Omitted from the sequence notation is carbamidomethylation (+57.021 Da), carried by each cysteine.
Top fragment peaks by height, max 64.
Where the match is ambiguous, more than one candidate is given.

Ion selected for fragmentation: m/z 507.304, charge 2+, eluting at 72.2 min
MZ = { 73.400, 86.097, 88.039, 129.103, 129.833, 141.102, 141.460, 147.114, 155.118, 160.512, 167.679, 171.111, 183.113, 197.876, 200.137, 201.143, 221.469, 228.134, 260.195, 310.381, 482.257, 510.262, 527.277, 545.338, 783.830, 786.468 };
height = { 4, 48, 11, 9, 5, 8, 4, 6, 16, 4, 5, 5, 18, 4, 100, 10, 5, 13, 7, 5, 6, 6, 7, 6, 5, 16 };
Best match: NIGLENLLK
Chance of being right: 95%
Modifications: none
Calculated monoisotopic mass: 1012.5917 Da
Backbone bonds with an ion: 4 of 8
Taxon: Streptococcus pneumoniae
Neutral mass: 1012.593 Da
Residues whose order the peaks leave open: N1-I2, G3-E5, N6-L7
Ions assigned:
- 86.097: immonium L/I
- 147.114: y1
- 171.111: internal IG
- 200.137: a2
- 228.134: b2
- 260.195: y2
- 510.262: b5-17
- 527.277: b5
- 786.468: y7

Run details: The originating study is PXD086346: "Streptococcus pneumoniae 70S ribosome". Sample origin: Streptococcus pneumoniae TIGR4. Protease for the digest: trypsin. The instrument in this experiment was Q Exactive HF.